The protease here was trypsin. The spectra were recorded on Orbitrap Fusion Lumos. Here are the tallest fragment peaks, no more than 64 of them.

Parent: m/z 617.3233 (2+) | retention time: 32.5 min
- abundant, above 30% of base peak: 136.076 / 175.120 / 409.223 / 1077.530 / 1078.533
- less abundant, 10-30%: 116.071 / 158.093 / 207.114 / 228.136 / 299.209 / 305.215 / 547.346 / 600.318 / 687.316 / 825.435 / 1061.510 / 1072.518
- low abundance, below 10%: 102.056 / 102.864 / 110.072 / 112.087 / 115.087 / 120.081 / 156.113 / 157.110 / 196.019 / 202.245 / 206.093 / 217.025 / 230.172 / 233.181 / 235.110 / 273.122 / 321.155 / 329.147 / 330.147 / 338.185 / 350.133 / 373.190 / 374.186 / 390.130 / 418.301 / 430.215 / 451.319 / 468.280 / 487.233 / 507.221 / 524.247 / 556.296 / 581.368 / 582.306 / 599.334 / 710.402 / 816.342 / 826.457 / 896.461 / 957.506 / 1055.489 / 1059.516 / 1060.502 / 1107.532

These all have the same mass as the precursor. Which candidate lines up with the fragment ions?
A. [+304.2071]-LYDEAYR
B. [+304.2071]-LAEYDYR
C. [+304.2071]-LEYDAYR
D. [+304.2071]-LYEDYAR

C
Matching b and y ions: 9 for A, 6 for B, 12 for C and 9 for D.

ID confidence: 0.90
Marked peaks:
m/z 102.056: E immonium
m/z 112.087: R-NH3 immonium
m/z 136.076: Y immonium
m/z 157.110: y1-H2O
m/z 158.093: y1-NH3
m/z 175.120: y1
m/z 207.114: internal-AY-CO
m/z 235.110: internal-AY
m/z 305.215: tag ion
m/z 321.155: y2-NH3
m/z 338.185: y2
m/z 350.133: internal-YDA
m/z 409.223: y3
m/z 418.301: b1
m/z 507.221: y4-NH3
m/z 524.247: y4
m/z 547.346: b2
m/z 687.316: y5
m/z 710.402: b3
m/z 816.342: y6
m/z 825.435: b4
m/z 896.461: b5
m/z 1059.516: b6